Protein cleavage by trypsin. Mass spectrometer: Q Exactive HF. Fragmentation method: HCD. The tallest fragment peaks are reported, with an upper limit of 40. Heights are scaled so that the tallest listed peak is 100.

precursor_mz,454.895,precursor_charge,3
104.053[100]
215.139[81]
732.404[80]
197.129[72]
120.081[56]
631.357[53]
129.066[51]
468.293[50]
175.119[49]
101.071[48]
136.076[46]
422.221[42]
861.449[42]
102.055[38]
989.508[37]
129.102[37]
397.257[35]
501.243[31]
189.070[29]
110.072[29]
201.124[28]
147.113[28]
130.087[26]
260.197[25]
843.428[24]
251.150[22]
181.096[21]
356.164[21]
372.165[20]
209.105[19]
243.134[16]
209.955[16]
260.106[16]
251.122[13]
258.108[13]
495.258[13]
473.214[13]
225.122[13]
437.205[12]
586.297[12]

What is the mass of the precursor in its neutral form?
It is 1361.663 Da, since (m/z − 1.00728) × 3 gives that value.

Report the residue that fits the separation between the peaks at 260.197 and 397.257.
The distance between the peaks is 137.060, which fits the residue mass of histidine (H), 137.059.

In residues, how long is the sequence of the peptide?
It has 12 residues.

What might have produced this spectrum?
ELMGAETYAHLK - 0.99

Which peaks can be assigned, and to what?
101.071: internal-GA-CO
102.055: a(1)
104.053: Imm-M
110.072: Imm-H
129.066: internal-GA
129.102: y(1)-H2O
130.087: y(1)-NH3
136.076: Imm-Y
147.113: y(1)
189.070: internal-MG
209.105: internal-AH
215.139: a(2)
225.122: b(2)-H2O
243.134: b(2)
251.150: internal-HL
258.108: internal-GAE
260.106: internal-MGA
260.197: y(2)
356.164: b(3)-H2O
372.165: internal-YAH
397.257: y(3)
422.221: y(7)-H2O++
468.293: y(4)
473.214: internal-TYAH
495.258: y(9)++
631.357: y(5)
732.404: y(6)
861.449: y(7)
989.508: y(9)

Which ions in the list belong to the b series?
b2.

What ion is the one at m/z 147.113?
That peak, m/z 147.113, is y(1): the last residue (K), charge 1+.

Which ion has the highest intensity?
m/z 104.053 is assigned as Imm-M, that is, the immonium ion of methionine.